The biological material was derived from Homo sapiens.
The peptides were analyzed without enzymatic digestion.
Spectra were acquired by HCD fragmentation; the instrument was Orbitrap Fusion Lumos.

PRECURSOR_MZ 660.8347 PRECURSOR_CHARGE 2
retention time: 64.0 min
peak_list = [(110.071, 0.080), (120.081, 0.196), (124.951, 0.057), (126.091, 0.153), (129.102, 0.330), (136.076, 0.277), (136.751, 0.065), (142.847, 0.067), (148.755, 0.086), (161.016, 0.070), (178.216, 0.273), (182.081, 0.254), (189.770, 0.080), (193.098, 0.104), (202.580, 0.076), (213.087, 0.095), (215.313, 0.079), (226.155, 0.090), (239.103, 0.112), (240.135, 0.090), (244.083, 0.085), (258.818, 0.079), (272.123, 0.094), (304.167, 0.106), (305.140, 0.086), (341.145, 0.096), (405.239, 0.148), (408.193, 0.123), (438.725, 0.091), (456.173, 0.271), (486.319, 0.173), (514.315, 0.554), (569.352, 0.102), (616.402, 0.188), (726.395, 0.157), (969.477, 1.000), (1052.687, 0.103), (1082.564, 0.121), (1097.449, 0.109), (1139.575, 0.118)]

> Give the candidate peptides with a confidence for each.
RPFIPDQDIGY
Confidence: secure, 99%

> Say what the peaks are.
[(120.081, "imm F"), (136.076, "imm Y"), (182.081, "y1"), (213.087, "int. PD"), (239.103, "y2"), (341.145, "int. PDQ"), (456.173, "int. PDQD"), (486.319, "a4"), (514.315, "b4"), (726.395, "b6"), (969.477, "b8"), (1082.564, "b9"), (1139.575, "b10")]

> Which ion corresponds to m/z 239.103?
m/z: 239.103 | Ion: y2 | Description: the last 2 residues (GY), charge 1+